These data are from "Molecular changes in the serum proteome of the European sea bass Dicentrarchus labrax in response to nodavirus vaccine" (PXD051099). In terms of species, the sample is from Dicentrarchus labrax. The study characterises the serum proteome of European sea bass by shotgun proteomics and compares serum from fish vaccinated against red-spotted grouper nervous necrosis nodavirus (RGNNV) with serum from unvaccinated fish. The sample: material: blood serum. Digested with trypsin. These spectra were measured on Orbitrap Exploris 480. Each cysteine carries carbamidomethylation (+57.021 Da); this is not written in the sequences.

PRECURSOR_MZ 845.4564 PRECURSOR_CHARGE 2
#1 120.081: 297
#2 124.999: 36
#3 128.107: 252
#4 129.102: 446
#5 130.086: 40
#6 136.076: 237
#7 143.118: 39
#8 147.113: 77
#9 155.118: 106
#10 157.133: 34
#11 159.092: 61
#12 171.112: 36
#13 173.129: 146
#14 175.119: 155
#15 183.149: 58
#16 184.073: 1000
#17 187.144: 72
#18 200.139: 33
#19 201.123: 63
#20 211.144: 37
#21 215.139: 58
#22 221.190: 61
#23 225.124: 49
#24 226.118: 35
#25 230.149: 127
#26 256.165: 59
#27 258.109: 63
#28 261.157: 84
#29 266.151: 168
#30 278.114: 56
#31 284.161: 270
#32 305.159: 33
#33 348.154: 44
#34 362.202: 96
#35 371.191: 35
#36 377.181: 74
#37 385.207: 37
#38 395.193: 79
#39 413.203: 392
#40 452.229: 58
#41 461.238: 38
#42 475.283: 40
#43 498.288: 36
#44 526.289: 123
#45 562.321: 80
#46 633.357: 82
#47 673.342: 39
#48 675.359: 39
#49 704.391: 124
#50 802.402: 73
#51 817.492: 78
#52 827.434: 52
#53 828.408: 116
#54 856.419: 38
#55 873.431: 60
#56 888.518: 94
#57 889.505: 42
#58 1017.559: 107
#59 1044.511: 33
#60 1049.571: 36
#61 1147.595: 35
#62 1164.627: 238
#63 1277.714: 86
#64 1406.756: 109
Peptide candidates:
- (+42.01)-LQEIFEAIAASITKN [85%]
Calculated mass: 1688.8985 Da
Intensity explained: 54%
Cleavages seen: 12 of 14
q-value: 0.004
Source protein: Apolipoprotein A-I (LOC127362115, A0A8P4GDQ8)
Location: 249-263
Neutral mass: 1688.898 Da
Residues the ladder does not order: L1-Q2, K14-N15
Annotation:
120.081  F immonium
128.107  a(1)
173.129  internal SI-CO
187.144  internal IT-CO
201.123  internal SI
215.139  internal IT
230.149  internal TK
256.165  a(2)
258.109  internal QE
261.157  y(2)
266.151  b(2)-H2O
284.161  b(2)
348.154  internal FEA
362.202  y(3)
371.191  internal QEI
385.207  a(3)
395.193  b(3)-H2O
413.203  b(3)
461.238  internal IFEA
475.283  y(4)
526.289  b(4)
562.321  y(5)
633.357  y(6)
704.391  y(7)
802.402  b(6)
817.492  y(8)
856.419  b(7)-NH3
873.431  b(7)
888.518  y(9)
1017.559  y(10)
1147.595  y(11)-NH3
1164.627  y(11)
1277.714  y(12)
1406.756  y(13)